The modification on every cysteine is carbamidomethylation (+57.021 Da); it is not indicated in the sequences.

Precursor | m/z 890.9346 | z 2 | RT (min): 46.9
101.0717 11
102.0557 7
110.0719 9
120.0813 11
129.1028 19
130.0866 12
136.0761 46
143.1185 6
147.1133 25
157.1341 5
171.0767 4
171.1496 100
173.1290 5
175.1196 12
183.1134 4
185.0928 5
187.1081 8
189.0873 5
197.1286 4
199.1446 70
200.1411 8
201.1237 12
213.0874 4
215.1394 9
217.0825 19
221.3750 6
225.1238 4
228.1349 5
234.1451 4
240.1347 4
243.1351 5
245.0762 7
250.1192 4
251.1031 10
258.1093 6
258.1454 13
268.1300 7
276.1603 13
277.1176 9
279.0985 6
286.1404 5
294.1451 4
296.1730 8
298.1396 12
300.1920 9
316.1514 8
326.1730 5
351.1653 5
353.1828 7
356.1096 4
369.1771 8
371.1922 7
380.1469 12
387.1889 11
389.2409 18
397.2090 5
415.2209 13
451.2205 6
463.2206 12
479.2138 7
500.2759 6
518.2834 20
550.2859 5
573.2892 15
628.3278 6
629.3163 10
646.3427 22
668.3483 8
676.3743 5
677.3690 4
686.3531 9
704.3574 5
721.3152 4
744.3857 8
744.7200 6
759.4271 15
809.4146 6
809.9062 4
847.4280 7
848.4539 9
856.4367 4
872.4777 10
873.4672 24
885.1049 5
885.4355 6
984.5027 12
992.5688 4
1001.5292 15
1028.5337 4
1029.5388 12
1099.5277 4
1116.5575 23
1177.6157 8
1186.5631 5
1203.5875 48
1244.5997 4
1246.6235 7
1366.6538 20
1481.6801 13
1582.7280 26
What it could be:
- VVTDYSDQNLQELEK (confidence 0.99)
Calculated mass: 1779.8527 Da | Source protein: Nicotinamide N-methyltransferase (NNMT, P40261) | Species: Homo sapiens | Measured neutral mass: 1779.855 Da | Order not shown by the fragments: L13-E14
Annotated peaks: 101.07: immonium Q | 102.06: immonium E | 129.10: y_1-H2O | 130.09: y_1-NH3 | 136.08: immonium Y | 147.11: y_1 | 171.15: a_2 | 173.13: internal-VT-CO | 183.11: internal-VT-H2O | 189.09: internal-TD-CO | 199.14: b_2 | 200.14: internal-NL-CO | 201.12: internal-VT | 215.14: internal-EL-CO | 217.08: internal-TD | 225.12: internal-EL-H2O | 228.13: internal-NL | 243.14: internal-EL | 251.10: internal-YS | 258.11: internal-QE | 258.15: y_2-H2O | 279.10: internal-DY | 298.14: internal-VTD-H2O | 300.19: b_3 | 316.15: internal-VTD | 353.18: internal-LQE-H2O | 371.19: internal-LQE | 380.15: internal-TDY | 389.24: y_3 | 397.21: b_4-H2O | 415.22: b_4 | 479.21: internal-VTDY | 500.28: y_4-H2O | 518.28: y_4 | 628.33: y_5-H2O | 629.32: y_5-NH3 | 646.34: y_5 | 759.43: y_6 | 856.44: y_7-NH3 | 873.47: y_7 | 984.50: y_8-NH3 | 1001.53: y_8 | 1099.53: y_9-NH3 | 1116.56: y_9 | 1186.56: y_10-NH3 | 1203.59: y_10 | 1366.65: y_11 | 1481.68: y_12 | 1582.73: y_13

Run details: The sample is from Homo sapiens. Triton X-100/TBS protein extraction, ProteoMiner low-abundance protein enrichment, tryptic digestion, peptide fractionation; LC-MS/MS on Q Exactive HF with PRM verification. The fragmentation method was HCD.